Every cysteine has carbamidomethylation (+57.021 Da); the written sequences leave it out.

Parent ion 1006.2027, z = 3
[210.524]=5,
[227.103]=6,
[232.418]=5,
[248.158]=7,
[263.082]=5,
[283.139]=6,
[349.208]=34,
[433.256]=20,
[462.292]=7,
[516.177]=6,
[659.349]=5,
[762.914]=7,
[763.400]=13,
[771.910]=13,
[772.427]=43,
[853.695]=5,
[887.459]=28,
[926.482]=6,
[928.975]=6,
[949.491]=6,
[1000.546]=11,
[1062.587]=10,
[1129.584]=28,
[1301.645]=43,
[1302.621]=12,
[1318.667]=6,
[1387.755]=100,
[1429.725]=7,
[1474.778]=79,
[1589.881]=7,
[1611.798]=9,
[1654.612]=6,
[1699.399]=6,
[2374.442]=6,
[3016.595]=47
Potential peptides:
1. RYLPEIDLEGDKISPEVLEQMVITTK - high, 99%
Chemical formula: C134H222N32O44S; Theoretical neutral mass: 3015.5838 Da; Precursor error: +0.8 ppm; Backbone bonds with an ion: 15 of 25; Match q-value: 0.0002; Species: Nitrososphaera viennensis; Observed mass: 3015.586 Da; Residues the ladder does not order: R1-L3, P4-E5, G10-D11, P15-V17, E19-V22, T25-K26
Marked peaks: int PE at 227.103; y2 at 248.158; y3 at 349.208; b3 at 433.256; y4 at 462.292; b5 at 659.349; b13-H2O++ at 762.914; b13-NH3++ at 763.400; b13++ at 771.910; b6 at 772.427; b7 at 887.459; y8 at 949.491; b8 at 1000.546; y9 at 1062.587; b9 at 1129.584; b11 at 1301.645; y12 at 1387.755; b12 at 1429.725; y13 at 1474.778; precursor at 3016.595

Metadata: Source species: Nitrososphaera viennensis EN76. The sample: strain: EN76; material: cells; treatment: copper limitation (TETA chelator); time: 13 days; extract: TRIzol protein extract. Digestion protease: trypsin. The data come from Q Exactive Plus. Charge deconvolution was applied to those fragments whose charge was readable.